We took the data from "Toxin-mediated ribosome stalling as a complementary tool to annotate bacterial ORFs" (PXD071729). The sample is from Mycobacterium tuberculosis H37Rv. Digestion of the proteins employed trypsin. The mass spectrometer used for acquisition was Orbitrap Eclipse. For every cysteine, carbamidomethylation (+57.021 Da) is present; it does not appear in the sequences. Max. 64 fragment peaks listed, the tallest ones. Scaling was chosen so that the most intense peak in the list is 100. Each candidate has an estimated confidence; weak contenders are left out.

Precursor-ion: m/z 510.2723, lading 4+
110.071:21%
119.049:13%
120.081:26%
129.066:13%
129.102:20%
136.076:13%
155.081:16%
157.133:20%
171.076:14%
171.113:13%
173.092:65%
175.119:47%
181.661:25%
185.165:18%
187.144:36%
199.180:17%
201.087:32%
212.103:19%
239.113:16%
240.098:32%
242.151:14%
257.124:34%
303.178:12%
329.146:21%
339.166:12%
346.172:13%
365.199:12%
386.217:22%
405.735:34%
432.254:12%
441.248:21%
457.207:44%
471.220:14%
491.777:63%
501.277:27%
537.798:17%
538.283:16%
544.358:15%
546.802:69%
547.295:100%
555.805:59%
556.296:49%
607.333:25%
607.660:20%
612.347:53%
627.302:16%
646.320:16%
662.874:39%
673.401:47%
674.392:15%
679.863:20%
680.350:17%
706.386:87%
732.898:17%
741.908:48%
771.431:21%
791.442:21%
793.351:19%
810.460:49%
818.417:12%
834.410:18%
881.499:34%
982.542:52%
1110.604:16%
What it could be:
#1 AEQQVASTLQTAHEQLKR	99%
Elemental formula: C85H144N28O30
Precursor mass error: -0.1 ppm
Matched intensity: 61%
Protein: ATP synthase subunit b (atpF, P9WPV5)
Protein positions: 118-135
Species: Mycobacterium tuberculosis
Order not shown by the fragments: A1-E2, Q15-K17
Fragment assignments: 175.119 is y1, 544.358 is y4, 673.401 is y5, 810.460 is y6, 405.735 is y6++, 881.499 is y7, 441.248 is y7++, 982.542 is y8, 491.777 is y8++, 1110.604 is y9, 555.805 is y9++, 612.347 is y10++, 662.874 is y11++, 706.386 is y12++, 741.908 is y13++, 791.442 is y14++, 201.087 is b2, 329.146 is b3, 457.207 is b4, 546.802 is y9-H2O++, 547.295 is y9-NH3++, 732.898 is y13-H2O++, 173.092 is a2, 171.113 is internal VA, 242.151 is internal LQ, 257.124 is internal QQ, 110.071 is Imm-H